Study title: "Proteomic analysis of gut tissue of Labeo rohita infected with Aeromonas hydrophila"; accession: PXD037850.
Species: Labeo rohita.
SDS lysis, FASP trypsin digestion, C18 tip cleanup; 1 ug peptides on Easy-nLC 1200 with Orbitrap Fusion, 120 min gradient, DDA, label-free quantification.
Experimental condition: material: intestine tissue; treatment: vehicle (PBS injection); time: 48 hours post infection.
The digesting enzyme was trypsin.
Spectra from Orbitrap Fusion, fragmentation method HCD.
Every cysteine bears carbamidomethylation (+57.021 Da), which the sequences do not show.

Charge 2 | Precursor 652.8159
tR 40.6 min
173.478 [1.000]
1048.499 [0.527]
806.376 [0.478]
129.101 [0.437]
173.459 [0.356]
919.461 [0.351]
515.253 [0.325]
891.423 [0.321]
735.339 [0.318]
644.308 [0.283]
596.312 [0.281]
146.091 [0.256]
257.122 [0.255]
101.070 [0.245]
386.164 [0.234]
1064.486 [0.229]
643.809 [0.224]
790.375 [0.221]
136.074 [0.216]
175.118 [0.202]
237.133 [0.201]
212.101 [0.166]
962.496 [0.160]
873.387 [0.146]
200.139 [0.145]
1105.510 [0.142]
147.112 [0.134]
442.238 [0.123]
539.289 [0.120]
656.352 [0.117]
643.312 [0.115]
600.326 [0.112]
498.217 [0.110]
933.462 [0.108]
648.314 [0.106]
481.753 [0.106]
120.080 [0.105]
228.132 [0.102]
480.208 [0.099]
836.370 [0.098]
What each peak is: 175.118 y1 +R, 643.312 y6, 891.423 y8 +TF, 1105.510 y10 +DV, 515.253 b5, 790.375 b7 +FQ, 498.217 b5-NH3, 101.070 a1, 643.809 precursor-H2O^2, 644.308 precursor-NH3^2, 212.101 PGG internal, 120.080 imm. F
Rank 1: QADVTFQPGGER, high, 99%
Formula: C55H85N17O20
Monoisotopic mass: 1303.6157 Da
Intensity explained: 27%
Backbone bonds with an ion: 6 of 11
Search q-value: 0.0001
Measured neutral mass: 1303.617 Da
Residues whose order the peaks leave open: Q1-A2, D3-V4, P8-E11